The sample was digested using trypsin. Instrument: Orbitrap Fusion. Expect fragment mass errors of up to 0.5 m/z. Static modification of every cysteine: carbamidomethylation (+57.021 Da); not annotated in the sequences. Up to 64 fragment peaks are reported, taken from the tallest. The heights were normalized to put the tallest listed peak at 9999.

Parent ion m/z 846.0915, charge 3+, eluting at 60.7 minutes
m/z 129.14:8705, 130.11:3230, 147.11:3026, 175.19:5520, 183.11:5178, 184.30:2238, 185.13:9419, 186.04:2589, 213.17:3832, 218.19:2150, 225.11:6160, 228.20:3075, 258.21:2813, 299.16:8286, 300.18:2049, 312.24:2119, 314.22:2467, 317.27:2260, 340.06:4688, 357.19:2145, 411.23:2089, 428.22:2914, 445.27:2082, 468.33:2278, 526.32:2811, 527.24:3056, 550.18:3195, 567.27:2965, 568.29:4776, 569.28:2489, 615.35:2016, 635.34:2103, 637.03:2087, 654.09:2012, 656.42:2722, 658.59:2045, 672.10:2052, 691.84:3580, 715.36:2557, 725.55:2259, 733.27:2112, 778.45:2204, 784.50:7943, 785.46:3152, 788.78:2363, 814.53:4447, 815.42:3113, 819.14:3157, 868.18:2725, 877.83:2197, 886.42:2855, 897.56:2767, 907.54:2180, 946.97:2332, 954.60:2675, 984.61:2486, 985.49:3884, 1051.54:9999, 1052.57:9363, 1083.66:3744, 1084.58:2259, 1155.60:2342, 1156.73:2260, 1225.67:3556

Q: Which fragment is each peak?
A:
147.11,y1 +K
218.19,y2 +A
317.27,y3 +V
445.27,y4 +Q
784.50,y7 +PIE
897.56,y8 +L
1083.66,y10 +DA
1225.67,y12 +AA
985.49,y18++
225.11,b2 +HS
568.29,b5 +IDD
778.45,b7 +PI
907.54,b8 +E
656.42,b11++ +M[+15.9949]EK
691.84,b12++ +A
129.14,y1-H2O
299.16,y3-H2O
428.22,y4-NH3
785.46,y7 M+1
1084.58,y10 M+1

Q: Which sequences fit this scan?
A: HSIDDPIEM[+15.9949]EKAADALPIEQVAK
Certainty: 99%

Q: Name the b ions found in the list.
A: b2, b5, b7, b8, b11 and b12.

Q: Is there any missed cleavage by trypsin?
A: Missed after K11; count 1.

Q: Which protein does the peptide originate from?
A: F420-dependent glucose-6-phosphate dehydrogenase (fgd, A0QQJ4), residues 260 to 282.